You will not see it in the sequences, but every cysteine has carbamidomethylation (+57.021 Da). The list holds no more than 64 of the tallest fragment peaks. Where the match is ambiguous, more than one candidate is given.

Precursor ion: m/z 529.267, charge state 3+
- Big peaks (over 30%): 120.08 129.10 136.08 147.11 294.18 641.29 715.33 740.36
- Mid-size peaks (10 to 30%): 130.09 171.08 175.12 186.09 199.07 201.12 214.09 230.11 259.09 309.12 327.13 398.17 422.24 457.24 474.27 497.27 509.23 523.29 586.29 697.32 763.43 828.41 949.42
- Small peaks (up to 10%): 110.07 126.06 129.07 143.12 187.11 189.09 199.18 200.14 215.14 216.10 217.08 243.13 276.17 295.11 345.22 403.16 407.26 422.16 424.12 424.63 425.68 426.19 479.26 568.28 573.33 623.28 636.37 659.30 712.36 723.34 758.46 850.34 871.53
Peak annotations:
ion	m/z
y1	147.11
y2	294.18
y3	457.24
y4	586.29
y5	715.33
y6	828.41
b2	217.08
b6	659.30
y1-18	129.10
y1-17	130.09
y2-18	276.17
y4-18	568.28
y5-18	697.32
b2-18	199.07
b3-18	327.13
b4-18	398.17
b6-18	641.29
b7-18	740.36
a2	189.09
internal AK	200.14
internal IE-28	215.14
internal SQ	216.10
internal IE	243.13
internal EE	259.09
imm(F)	120.08
imm(Y)	136.08
Peptide matches:
#1 ESQAKDVIEEYFK - very likely, 90%
Elemental formula: C71H108N16O25 | Calculated monoisotopic mass: 1584.7672 Da | Matched intensity: 65% | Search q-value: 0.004 | Residues whose order the peaks leave open: E1-S2, Q3-D6

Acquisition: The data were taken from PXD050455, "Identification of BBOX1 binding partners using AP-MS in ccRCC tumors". The biological material was derived from Homo sapiens. Recorded for this sample: material: cell-derived xenograft tumor; extract: HA-agarose immunoprecipitate, tryptic digest. The sample was digested using trypsin. Peptides were fragmented with HCD and the spectra were recorded on Q Exactive HF.